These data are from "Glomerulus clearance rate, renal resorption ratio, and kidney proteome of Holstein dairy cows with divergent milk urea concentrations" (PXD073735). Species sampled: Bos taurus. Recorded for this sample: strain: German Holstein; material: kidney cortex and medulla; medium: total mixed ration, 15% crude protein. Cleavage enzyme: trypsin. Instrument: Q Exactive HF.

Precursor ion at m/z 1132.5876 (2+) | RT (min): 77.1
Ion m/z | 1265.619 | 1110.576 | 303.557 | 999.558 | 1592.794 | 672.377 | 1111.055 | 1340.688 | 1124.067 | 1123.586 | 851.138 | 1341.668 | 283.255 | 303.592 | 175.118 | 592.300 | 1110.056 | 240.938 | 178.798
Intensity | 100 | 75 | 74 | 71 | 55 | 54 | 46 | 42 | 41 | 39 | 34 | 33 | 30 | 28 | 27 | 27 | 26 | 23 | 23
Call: TVYTFVGRPEDVVEGALNAAR (low, 60%)
Fragment matches: 175.118 y1, 672.377 y7, 999.558 y10, 1340.688 y13, 1265.619 b11, 1592.794 b14, 1123.586 p-H2O(2+), 1124.067 p-NH3(2+)